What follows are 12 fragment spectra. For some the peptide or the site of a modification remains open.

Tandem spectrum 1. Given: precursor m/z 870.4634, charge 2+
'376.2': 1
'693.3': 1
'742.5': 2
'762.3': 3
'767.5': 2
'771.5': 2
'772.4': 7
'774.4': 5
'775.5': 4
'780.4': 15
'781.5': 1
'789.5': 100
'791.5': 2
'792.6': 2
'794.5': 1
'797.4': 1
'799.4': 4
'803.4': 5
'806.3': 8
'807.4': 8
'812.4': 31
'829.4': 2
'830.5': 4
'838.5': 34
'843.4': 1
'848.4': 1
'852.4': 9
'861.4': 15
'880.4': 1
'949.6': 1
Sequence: no reliable match

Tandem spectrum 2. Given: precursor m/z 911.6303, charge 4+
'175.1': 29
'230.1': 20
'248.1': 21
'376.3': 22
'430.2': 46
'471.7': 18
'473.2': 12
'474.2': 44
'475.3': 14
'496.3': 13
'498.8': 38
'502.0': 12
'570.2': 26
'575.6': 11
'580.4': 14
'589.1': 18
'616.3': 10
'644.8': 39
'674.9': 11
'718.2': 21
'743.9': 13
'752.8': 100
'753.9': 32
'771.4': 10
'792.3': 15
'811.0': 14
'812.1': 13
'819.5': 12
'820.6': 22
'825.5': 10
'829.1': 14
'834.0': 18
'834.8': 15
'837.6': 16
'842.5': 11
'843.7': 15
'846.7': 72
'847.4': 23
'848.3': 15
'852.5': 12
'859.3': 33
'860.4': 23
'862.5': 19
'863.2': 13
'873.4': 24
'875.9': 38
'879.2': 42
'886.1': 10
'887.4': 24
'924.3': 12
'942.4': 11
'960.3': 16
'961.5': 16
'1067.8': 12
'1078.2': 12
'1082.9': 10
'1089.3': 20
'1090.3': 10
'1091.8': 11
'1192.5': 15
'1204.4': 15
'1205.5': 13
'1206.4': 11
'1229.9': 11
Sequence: [TMT6plex]-RTEQDHYETDYT[Phospho]TGGESC[Carbamidomethyl]DELEEDWIR
Probability correct: 40%
Also possible: [TMT6plex]-RTEQDHYETDYTTGGES[Phospho]C[Carbamidomethyl]DELEEDWIR, 25%; [TMT6plex]-RTEQDHYET[Phospho]DYTTGGESC[Carbamidomethyl]DELEEDWIR, 20%; [TMT6plex]-RTEQDHYETDYTT[Phospho]GGESC[Carbamidomethyl]DELEEDWIR, 10%
Annotation (top candidate): 175.1 is y1, 474.2 is y3, 589.1 is y4, 718.2 is y5, 847.4 is y6, 960.3 is y7, 1089.3 is y8, 1204.4 is y9, 819.5 is y13(2+), 616.3 is b3, 859.3 is b5, 430.2 is b5(2+), 498.8 is b6(2+), 580.4 is b7(2+), 644.8 is b8(2+), 752.8 is b10(2+), 852.5 is b19(3+), 942.4 is y7-H2O, 875.9 is b12-H3PO4(2+), 887.4 is parent-H3PO4(4+), 475.3 is y3 13C, 848.3 is y6 13C, 860.4 is b5 13C, 1090.3 is y8 13C, 1205.5 is y9 13C

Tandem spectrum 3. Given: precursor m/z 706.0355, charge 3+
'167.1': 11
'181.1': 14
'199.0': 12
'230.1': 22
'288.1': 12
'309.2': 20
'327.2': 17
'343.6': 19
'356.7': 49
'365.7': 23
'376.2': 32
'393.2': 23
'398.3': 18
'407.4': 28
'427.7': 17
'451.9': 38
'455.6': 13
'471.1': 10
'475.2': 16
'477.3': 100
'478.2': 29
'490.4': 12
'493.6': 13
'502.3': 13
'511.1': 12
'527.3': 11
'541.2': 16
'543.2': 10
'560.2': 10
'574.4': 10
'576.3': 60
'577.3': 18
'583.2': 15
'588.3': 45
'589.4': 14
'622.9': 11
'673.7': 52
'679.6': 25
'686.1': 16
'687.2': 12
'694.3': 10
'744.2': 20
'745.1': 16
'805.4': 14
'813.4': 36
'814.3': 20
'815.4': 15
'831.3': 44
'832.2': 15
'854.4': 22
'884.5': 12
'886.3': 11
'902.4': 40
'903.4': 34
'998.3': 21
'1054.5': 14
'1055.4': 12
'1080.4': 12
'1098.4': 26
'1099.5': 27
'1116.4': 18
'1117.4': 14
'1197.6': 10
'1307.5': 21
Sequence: [TMT6plex]-TSGLSSS[Phospho]PSTPTQVTK[TMT6plex]
Probability correct: 35%
Also possible: [TMT6plex]-TSGLSS[Phospho]SPSTPTQVTK[TMT6plex], 30%; [TMT6plex]-TSGLS[Phospho]SSPSTPTQVTK[TMT6plex], 25%; [TMT6plex]-TSGLSSSPS[Phospho]TPTQVTK[TMT6plex], 5%
Annotation (top candidate): 376.2 is y1, 477.3 is y2, 576.3 is y3, 805.4 is y5, 902.4 is y6, 451.9 is y6(2+), 502.3 is y7(2+), 475.2 is b3, 588.3 is b4, 831.3 is b7-H3PO4, 884.5 is y15-H2O(2+) or y6-H2O, 673.7 is parent-H3PO4(3+), 478.2 is y2 13C, 577.3 is y3 13C, 589.4 is b4 13C, 832.2 is b7-H3PO4 13C

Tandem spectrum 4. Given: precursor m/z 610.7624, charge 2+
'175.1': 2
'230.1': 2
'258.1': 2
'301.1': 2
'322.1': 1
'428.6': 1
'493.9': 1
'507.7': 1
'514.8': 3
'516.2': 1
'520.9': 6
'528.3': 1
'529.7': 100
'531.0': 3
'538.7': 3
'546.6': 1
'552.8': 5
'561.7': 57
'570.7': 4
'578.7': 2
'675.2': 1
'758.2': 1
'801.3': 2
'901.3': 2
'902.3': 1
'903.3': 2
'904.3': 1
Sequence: [TMT6plex]-ATEGSGS[Phospho]M[Oxidation]R
Probability correct: 85%
Also possible: [TMT6plex]-ATEGS[Phospho]GSM[Oxidation]R, 5%
Annotation (top candidate): 531.0 is b3, 801.3 is b7-H3PO4, 561.7 is parent-H3PO4(2+)

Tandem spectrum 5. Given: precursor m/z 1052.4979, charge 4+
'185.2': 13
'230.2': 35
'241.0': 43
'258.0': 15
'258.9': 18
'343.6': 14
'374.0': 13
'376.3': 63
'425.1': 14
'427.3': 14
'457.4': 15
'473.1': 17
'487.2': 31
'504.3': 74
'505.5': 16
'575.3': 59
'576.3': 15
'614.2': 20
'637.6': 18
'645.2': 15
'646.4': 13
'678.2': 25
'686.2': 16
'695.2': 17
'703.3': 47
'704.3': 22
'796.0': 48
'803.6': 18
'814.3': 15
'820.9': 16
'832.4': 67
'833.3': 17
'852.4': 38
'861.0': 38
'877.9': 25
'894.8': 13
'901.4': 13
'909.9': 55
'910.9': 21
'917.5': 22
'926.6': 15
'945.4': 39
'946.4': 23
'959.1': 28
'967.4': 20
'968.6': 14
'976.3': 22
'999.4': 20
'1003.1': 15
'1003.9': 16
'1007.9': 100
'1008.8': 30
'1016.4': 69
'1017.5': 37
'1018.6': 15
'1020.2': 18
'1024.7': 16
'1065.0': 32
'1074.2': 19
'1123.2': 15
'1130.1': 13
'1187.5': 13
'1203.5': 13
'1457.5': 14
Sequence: no reliable match

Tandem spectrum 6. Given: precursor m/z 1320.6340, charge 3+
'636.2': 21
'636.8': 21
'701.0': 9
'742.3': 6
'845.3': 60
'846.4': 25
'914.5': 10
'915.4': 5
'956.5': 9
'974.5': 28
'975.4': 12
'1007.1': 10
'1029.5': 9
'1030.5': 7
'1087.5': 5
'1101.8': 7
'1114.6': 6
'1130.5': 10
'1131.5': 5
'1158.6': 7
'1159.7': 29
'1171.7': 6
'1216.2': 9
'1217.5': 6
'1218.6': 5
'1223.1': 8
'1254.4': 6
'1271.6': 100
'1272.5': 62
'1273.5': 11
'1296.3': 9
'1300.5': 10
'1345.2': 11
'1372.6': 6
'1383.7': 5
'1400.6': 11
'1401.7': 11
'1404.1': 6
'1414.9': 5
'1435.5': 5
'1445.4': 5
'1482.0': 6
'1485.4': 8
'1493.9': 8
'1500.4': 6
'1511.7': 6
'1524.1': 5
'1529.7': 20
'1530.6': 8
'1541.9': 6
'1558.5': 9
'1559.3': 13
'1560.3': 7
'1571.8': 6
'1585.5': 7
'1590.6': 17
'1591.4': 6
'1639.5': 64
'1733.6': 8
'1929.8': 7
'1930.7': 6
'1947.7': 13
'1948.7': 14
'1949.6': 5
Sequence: unassigned

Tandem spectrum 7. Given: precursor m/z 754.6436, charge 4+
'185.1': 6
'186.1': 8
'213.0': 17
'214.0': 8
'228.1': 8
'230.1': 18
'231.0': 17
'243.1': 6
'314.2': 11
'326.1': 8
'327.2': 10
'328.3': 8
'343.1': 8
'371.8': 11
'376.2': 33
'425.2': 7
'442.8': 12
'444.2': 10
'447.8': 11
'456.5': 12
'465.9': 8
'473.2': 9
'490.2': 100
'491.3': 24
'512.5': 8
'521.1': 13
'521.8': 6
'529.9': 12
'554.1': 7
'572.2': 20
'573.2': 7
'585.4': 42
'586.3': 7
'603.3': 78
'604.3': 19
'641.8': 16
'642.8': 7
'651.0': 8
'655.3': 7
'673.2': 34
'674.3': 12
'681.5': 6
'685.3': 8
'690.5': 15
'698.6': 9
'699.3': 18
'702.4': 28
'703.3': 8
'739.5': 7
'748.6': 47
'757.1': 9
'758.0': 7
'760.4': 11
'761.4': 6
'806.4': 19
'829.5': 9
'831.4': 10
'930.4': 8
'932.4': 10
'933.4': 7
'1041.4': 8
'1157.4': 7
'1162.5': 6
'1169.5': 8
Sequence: [TMT6plex]-LTQTSS[Phospho]TEQLNVLETETEVLNK[TMT6plex]
Probability correct: 50%
Also possible: [TMT6plex]-LTQTS[Phospho]STEQLNVLETETEVLNK[TMT6plex], 30%; [TMT6plex]-LTQTSST[Phospho]EQLNVLETETEVLNK[TMT6plex], 10%; [TMT6plex]-LTQT[Phospho]SSTEQLNVLETETEVLNK[TMT6plex], 5%
Annotation (top candidate): 376.2 is y1, 490.2 is y2, 603.3 is y3, 702.4 is y4, 831.4 is y5, 932.4 is y6, 1162.5 is y8, 343.1 is b1, 444.2 is b2, 572.2 is b3, 673.2 is b4, 760.4 is b5, 1157.4 is b8, 806.4 is b12(2+), 473.2 is y2-NH3, 585.4 is y3-H2O, 685.3 is y4-NH3, 655.3 is b4-H2O, 829.5 is b6-H3PO4, 930.4 is b7-H3PO4, 757.1 is b11(2+) or b12-H3PO4(2+), 491.3 is y2 13C, 573.2 is b3 13C, 604.3 is y3 13C, 674.3 is b4 13C, 703.3 is y4 13C, 761.4 is b5 13C, 933.4 is y6 13C

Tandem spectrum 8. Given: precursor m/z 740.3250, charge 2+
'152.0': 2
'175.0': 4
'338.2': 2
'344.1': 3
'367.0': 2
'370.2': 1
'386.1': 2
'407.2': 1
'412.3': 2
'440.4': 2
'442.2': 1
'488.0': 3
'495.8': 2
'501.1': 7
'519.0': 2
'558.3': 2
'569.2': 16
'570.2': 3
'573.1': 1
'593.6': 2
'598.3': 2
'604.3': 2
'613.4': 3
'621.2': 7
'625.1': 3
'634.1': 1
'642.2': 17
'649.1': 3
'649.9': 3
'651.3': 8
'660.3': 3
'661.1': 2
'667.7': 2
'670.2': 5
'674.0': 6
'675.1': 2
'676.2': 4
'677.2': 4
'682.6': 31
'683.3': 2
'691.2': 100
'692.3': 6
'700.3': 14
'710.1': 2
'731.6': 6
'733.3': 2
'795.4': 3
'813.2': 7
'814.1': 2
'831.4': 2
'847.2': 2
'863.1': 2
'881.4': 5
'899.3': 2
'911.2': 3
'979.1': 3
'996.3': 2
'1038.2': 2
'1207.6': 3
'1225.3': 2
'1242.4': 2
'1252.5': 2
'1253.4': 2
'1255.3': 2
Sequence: [TMT6plex]-RDS[Phospho]QDGSSYR
Probability correct: 65%
Also possible: [TMT6plex]-RDSQDGSS[Phospho]YR, 20%; [TMT6plex]-RDSQDGS[Phospho]SYR, 10%
Annotation (top candidate): 175.0 is y1, 569.2 is y5, 979.1 is y8, 501.1 is b2, 911.2 is b5, 881.4 is y8-H3PO4, 996.3 is y9-H3PO4, 570.2 is b3-H3PO4, 651.3 is b3-NH3, 813.2 is b5-H3PO4, 1207.6 is b9-H3PO4, 604.3 is b9-H3PO4(2+), 691.2 is parent-H3PO4(2+), 814.1 is b5-H3PO4 13C

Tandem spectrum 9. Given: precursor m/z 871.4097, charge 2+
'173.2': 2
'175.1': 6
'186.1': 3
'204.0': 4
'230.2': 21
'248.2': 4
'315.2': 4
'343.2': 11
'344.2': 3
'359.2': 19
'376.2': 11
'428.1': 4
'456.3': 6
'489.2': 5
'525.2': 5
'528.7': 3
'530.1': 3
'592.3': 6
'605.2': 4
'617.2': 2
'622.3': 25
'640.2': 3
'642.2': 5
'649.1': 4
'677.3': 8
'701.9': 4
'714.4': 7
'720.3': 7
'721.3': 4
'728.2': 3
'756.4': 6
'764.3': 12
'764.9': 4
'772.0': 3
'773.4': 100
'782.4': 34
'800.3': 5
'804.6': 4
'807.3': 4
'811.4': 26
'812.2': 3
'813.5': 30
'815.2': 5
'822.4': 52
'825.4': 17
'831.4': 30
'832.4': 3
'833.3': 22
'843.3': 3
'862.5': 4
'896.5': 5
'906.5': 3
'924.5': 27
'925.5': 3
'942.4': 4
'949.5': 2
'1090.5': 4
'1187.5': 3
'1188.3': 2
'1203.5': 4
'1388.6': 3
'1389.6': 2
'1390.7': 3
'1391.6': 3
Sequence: [TMT6plex]-LLGENS[Phospho]VPPS[Phospho]PSR
Probability correct: 95%
Annotation: 175.1 is y1, 359.2 is y3, 720.3 is y6, 343.2 is b1, 456.3 is b2, 642.2 is b4, 756.4 is b5, 428.1 is y4-H3PO4, 525.2 is y5-H3PO4, 605.2 is y5-H2O, 622.3 is y6-H3PO4, 825.4 is b6-H3PO4, 906.5 is b6-NH3, 924.5 is b7-H3PO4, 315.2 is a1, 822.4 is parent-H3PO4(2+), 862.5 is parent-H2O(2+), 925.5 is b7-H3PO4 13C

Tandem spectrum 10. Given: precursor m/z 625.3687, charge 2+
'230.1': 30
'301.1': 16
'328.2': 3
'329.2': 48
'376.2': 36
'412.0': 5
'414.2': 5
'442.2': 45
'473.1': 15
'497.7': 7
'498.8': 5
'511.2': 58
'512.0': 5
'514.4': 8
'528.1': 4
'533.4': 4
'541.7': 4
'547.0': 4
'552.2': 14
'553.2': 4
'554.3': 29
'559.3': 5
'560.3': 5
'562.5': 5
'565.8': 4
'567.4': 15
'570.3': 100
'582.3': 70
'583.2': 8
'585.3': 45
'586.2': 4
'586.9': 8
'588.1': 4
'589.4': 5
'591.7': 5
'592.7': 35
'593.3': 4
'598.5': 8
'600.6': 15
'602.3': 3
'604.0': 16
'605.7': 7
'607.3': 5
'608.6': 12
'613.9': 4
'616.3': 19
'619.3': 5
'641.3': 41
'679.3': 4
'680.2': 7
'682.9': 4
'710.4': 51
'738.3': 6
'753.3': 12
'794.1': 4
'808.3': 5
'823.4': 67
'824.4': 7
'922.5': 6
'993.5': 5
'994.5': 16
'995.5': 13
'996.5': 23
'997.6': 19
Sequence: [TMT6plex]-VLS[Phospho]APPK[TMT6plex]
Probability correct: 99%
Annotation: 376.2 is y1, 473.1 is y2, 570.3 is y3, 641.3 is y4, 808.3 is y5, 329.2 is b1, 442.2 is b2, 680.2 is b4, 552.2 is y3-H2O, 710.4 is y5-H3PO4, 823.4 is y6-H3PO4, 511.2 is b3-H3PO4, 582.3 is b4-H3PO4, 679.3 is b5-H3PO4, 301.1 is a1, 414.2 is a2, 616.3 is parent-H2O(2+), 583.2 is b4-H3PO4 13C, 824.4 is y6-H3PO4 13C

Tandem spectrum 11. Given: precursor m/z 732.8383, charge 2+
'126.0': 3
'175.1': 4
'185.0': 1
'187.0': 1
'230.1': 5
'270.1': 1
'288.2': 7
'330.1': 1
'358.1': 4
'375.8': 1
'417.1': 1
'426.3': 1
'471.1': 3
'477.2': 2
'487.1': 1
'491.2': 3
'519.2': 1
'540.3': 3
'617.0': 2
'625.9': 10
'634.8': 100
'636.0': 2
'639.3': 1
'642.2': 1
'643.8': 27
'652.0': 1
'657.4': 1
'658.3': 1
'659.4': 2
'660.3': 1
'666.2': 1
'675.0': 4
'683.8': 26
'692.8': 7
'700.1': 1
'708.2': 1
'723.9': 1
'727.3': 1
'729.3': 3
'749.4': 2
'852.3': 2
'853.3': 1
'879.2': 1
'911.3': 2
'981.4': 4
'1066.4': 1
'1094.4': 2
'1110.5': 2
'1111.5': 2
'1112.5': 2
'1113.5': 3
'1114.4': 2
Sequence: [TMT6plex]-QLS[Phospho]S[Phospho]GVSEIR
Probability correct: 70%
Also possible: [TMT6plex]-QLS[Phospho]SGVS[Phospho]EIR, 25%
Annotation (top candidate): 175.1 is y1, 288.2 is y2, 358.1 is b1, 471.1 is b2, 729.3 is y7-H3PO4, 540.3 is b3-H3PO4, 683.8 is parent-H3PO4(2+)

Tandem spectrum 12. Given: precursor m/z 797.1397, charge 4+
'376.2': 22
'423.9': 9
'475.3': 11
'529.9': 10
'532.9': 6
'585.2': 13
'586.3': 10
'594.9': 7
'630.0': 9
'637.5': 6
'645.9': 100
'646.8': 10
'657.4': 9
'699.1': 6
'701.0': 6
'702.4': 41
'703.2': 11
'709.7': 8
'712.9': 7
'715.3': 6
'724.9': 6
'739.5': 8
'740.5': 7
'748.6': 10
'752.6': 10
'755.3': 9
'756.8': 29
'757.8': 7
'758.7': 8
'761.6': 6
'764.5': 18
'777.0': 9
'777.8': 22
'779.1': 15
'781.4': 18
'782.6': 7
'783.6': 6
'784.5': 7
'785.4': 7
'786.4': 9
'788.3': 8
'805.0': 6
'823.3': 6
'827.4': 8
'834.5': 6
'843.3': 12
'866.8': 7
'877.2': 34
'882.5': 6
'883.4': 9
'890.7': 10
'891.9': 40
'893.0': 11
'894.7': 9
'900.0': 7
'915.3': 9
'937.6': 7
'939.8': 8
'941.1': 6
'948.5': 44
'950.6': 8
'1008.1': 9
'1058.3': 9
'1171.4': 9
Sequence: none found

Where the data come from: Source species: Homo sapiens. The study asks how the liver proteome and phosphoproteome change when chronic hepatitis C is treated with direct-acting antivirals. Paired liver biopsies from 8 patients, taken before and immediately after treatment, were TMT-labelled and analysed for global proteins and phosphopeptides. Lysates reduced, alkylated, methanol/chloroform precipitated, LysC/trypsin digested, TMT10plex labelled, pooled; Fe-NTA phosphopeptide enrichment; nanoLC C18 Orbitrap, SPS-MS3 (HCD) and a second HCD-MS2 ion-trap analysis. The instrument was Orbitrap Fusion. Expect fragment mass errors of up to 0.5 m/z.